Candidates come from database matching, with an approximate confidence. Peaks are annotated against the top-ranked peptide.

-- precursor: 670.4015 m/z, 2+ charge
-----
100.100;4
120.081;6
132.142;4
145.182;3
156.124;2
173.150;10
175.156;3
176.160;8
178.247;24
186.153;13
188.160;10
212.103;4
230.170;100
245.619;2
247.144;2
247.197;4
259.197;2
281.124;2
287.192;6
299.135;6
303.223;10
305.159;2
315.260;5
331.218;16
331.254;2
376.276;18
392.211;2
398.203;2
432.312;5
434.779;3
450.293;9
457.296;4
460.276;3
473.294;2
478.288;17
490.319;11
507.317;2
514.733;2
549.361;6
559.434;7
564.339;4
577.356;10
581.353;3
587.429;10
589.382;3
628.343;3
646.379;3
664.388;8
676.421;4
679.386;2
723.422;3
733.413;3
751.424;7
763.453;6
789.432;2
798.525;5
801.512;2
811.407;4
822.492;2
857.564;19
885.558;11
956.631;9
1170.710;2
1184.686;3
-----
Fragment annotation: 120.081 (imm. F); 230.170 (whole tag); 303.223 (a1+); 331.218 (b1+); 376.276 (y1+); 450.293 (a2+); 460.276 (b2-H2O+); 473.294 (y2-NH3+); 478.288 (b2+); 490.319 (y2+); 549.361 (a3+); 577.356 (b3+); 646.379 (b4-H2O+); 664.388 (b4+); 676.421 (y4+); 723.422 (a5+); 733.413 (b5-H2O+); 751.424 (b5+); 763.453 (y5+)
Matches:
1) [TMT6plex]-TFVSSVNK[TMT6plex] | very strong, 99%
PTMs: a TMT 6/10/11-plex tag on the N-terminus and a TMT 6/10/11-plex tag on K8 | Formula: C55[13C]8H104N12[15N]2O17 | Precursor error: -2.1 ppm | Intensity explained: 51% | Bonds covered: 7 of 7 | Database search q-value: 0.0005 | Protein's organism: Homo sapiens | Precursor neutral mass: 1338.788 Da | Residues the ladder does not order: none

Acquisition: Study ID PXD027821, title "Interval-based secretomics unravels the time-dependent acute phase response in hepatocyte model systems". The sample was prepared from Homo sapiens. Sample conditions: material: secretome (cell culture supernatant). Enzymatic digestion was performed using trypsin. The measurements were made on Q Exactive.